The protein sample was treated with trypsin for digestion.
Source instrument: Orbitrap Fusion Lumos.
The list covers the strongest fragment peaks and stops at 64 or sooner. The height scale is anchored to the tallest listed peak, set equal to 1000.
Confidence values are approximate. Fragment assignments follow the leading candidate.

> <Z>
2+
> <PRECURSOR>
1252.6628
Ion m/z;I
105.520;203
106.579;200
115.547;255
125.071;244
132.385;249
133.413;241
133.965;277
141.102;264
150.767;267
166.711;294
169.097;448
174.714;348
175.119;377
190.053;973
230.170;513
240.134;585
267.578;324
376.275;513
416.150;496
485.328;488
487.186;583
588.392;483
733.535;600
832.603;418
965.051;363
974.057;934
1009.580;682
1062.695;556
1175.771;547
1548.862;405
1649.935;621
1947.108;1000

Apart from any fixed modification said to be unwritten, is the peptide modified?
Yes, record acetylation on the N-terminus, oxidation on M1, a TMT 6/10/11-plex tag on K17 and a TMT 6/10/11-plex tag on K18.

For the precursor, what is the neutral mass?
(m/z − 1.00728) × 2 = 2503.311 Da.

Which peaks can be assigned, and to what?
376.275 → y1 +K[TMT6plex]
733.535 → y2 +K[TMT6plex]
832.603 → y3 +V
1062.695 → y5 +TE
1175.771 → y6 +L
1649.935 → y10
1947.108 → y13 +PSL
974.057 → y13^2
1009.580 → y14^2 +A
190.053 → b1 +[Acetyl]-M[Oxidation]
416.150 → b3 +EP
487.186 → b4 +A
965.051 → y13-18^2
141.102 → int(PA-28)
169.097 → int(PA)
240.134 → int(PAA)
230.170 → cleaved tag

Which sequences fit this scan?
[Acetyl]-M[Oxidation]EPAAPSLTEEDLTEVK[TMT6plex]K[TMT6plex]
Confidence in the match: 0.98
Also possible: none close

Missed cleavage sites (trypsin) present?
Missed cleavages: 1; C-terminal to K17.

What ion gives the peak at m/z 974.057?
Peak at m/z 974.057, assigned y13^2: the last 13 residues (PSLTEEDLTEVKK), charge 2+.